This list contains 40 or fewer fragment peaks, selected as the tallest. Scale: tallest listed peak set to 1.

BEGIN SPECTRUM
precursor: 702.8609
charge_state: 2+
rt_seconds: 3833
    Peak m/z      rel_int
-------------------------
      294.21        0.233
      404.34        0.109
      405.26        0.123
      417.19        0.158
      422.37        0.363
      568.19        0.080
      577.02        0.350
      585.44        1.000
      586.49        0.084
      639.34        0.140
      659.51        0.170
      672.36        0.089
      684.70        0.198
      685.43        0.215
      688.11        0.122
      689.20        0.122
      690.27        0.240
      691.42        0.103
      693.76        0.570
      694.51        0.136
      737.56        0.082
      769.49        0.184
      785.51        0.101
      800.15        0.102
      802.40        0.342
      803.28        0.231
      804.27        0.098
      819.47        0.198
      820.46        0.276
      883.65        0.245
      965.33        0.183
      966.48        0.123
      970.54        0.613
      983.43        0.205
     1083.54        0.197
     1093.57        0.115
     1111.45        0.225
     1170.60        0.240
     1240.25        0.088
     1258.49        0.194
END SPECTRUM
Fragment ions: {"422.37": "y3", "585.44": "y4", "769.49": "y6", "883.65": "y7", "970.54": "y8", "1083.54": "y9", "1170.60": "y10", "820.46": "b8", "983.43": "b9", "1111.45": "b10", "1258.49": "b11", "404.34": "y3-H2O", "405.26": "y3-NH3", "568.19": "y4-NH3", "577.02": "y10-H2O(2+)", "417.19": "b4-H2O", "690.27": "b7-NH3", "802.40": "b8-H2O", "1093.57": "b10-H2O", "294.21": "y2 or a3", "693.76": "parent-H2O(2+)", "586.49": "y4+i", "691.42": "b7-NH3+i"}
Best hit: AYSISNALYQFK 0.99
Modifications: none | Elemental formula: C66H97N15O19 | Calculated monoisotopic mass: 1403.7085 Da | Precursor error: -0.9 ppm | Explained intensity: 72% | Backbone bonds with an ion: 9 of 11 | Order not fixed by the main ion series: A1-Y2, A7-L8

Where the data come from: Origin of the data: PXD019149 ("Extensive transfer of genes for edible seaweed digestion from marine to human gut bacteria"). The sample is from Bacteroides thetaiotaomicron. Sample conditions: strain: 3731. Digestion: trypsin. Instrument = LTQ Orbitrap Classic; fragmentation = CID. Fragment tolerance: 0.5 m/z.